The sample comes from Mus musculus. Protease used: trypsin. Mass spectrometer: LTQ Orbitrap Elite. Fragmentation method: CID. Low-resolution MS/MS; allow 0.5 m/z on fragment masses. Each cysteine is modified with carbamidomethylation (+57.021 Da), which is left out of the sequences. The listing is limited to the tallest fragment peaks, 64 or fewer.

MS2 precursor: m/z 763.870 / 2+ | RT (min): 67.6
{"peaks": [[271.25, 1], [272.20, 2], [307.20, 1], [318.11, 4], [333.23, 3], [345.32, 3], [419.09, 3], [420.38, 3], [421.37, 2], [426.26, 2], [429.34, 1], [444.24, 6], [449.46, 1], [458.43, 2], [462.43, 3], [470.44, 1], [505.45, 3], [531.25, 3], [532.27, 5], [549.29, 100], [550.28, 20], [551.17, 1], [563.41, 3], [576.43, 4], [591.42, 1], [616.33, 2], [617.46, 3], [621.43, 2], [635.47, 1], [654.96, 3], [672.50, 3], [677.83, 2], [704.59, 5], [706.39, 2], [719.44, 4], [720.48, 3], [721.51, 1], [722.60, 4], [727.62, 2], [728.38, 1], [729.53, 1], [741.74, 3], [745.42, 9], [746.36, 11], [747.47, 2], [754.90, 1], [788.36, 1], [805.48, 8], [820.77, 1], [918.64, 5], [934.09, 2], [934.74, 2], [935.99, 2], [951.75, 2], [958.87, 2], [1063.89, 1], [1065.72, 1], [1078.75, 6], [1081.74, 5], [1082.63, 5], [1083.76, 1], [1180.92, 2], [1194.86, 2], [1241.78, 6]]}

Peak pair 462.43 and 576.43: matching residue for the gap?
Observed 114.00, residue mass 114.04, matched to asparagine (N).

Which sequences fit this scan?
TAIYCLTQNEWK
Certainty: 99%

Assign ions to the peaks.
333.23: y2 +WK, 462.43: y3 +E, 576.43: y4 +N, 805.48: y6 +TQ, 918.64: y7 +L, 1078.75: y8 +C, 1241.78: y9 +Y, 722.60: b6

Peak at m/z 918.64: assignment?
At m/z 918.64 the ion is y7, which denotes the last 7 residues (LTQNEWK), charge 1+.

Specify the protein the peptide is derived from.
DCN1-like protein 2 (Dcun1d2, Q8BZJ7), residues 25 to 36.

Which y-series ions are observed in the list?
y2, y3, y4, y6, y7, y8 and y9.